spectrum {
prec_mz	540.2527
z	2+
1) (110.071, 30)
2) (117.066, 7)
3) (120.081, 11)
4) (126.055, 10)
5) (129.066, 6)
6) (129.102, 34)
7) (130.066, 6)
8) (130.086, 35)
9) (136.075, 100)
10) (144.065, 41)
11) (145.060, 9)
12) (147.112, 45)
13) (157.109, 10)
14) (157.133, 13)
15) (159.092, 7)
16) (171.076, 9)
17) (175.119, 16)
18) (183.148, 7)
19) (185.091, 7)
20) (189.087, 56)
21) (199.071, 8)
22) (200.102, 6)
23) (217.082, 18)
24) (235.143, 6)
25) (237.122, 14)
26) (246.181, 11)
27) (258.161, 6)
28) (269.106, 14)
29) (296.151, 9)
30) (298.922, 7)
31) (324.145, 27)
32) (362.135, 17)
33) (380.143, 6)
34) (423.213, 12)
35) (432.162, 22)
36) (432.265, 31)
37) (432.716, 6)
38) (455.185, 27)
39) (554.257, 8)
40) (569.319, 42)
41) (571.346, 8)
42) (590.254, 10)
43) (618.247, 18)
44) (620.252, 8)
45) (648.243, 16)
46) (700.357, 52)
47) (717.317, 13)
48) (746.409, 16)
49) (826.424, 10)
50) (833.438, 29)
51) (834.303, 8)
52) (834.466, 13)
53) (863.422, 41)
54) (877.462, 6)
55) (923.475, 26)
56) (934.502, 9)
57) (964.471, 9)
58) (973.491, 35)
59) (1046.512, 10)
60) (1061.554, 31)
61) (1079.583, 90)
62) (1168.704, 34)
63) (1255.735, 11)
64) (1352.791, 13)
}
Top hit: DTYMHWVK (confidence 99%)
PTMs: none
Observed mass: 1078.491 Da
Residues the ladder does not order: none
Interpreted peaks: 147.112: y1+ +K; 246.181: y2+ +V; 432.265: y3+ +W; 569.319: y4+ +H; 700.357: y5+ +M; 863.422: y6+ +Y; 964.471: y7+ +T; 217.082: b2+ +DT; 380.143: b3+ +Y; 648.243: b5+ +MH; 129.102: y1-H2O+; 130.086: y1-NH3+; 199.071: b2-H2O+; 362.135: b3-H2O+; 189.087: a2+; 620.252: a5+; 269.106: int(MH); 296.151: int(HW-CO); 324.145: int(HW); 423.213: int(HWV); 455.185: int(MHW); 554.257: int(MHWV); 618.247: int(YMHW); 110.071: immonium H; 136.075: immonium Y; 159.092: immonium W

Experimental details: The analysed material came from Mus musculus. Testis lysate immunoprecipitated with anti-DNALI1 antibody and protein A/G beads; eluates acetone-precipitated, trypsin-digested; nanoLC on C18 PepMap 25 cm column, 53 min gradient, Orbitrap Fusion, HCD data-dependent acquisition. Experimental condition: material: testis; genotype: wild type; treatment: anti-DNALI1 immunoprecipitation; extract: anti-DNALI1 immunoprecipitate; method: Orbitrap Fusion HCD DDA. enzyme=trypsin. Where isotope peaks gave a fragment's charge, it was converted to its singly charged m/z.